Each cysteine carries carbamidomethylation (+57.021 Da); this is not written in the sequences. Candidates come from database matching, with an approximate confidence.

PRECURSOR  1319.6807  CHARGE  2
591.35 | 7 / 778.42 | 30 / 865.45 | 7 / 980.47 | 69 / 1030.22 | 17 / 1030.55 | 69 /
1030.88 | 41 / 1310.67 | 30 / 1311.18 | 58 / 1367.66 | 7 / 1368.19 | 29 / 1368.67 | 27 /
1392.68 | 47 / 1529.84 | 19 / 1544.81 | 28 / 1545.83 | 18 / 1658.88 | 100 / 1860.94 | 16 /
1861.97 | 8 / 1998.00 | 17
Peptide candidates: {"LTQANLHSDPAMIDEVAQLMITVK": 0.90}
Molecular formula: C114H192N30O37S2; Monoisotopic mass: 2637.3506 Da; Intensity explained: 63%; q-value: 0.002; Species: Pseudomonas putida; Neutral mass: 2637.347 Da
Interpreted peaks: y5 591.35, b7 778.42, b8 865.45, b9 980.47, prec-H2O(2+) 1310.67, prec-NH3(2+) 1311.18, b13 1392.68, y14-NH3 1544.81, y15 1658.88, y17 1860.94, y18 1998.00

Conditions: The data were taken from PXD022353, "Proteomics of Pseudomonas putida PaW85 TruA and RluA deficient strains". Sample origin: Pseudomonas putida KT2440. Sample conditions: strain: PaW85 (KT2440 isogenic); material: whole cells; genotype: rluA deletion; medium: M9 glucose + casamino acids; time: mid-log phase. The peptides result from digestion with trypsin. Note that the instrument was LTQ Orbitrap XL.